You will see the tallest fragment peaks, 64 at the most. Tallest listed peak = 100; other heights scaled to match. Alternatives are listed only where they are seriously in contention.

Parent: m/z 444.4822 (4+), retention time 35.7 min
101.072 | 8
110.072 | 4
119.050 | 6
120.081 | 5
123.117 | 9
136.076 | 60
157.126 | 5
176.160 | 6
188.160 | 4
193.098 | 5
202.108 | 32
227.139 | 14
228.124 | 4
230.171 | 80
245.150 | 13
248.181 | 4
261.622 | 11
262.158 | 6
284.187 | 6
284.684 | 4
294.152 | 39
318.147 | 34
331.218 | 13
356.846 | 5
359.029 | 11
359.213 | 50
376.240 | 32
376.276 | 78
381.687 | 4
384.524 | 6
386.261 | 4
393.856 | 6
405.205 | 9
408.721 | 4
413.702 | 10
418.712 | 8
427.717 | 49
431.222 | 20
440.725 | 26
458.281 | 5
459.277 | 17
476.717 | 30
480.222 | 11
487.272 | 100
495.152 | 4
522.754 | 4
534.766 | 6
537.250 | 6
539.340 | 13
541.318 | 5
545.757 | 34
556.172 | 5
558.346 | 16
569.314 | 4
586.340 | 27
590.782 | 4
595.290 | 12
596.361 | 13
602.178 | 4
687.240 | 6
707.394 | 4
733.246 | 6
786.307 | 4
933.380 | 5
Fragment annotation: none
Top hit: unassigned
Precursor neutral mass: 1773.900 Da

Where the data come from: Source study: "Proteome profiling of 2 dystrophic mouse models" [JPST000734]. The sample originates from Mus musculus. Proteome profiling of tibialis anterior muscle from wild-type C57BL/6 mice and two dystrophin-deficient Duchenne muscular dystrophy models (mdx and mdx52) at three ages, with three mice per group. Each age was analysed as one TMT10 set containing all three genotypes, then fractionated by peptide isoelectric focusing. Sample conditions: strain: C57BL/6 background; material: tibialis anterior muscle; health: mixed: healthy and Duchenne muscular dystrophy models; multiplexed genotypes: wild type, mdx, mdx52 (3 mice each); fraction: IEF fraction 33. Digestion was done with trypsin. The fragmentation method was HCD, and the measurements were made on Q Exactive.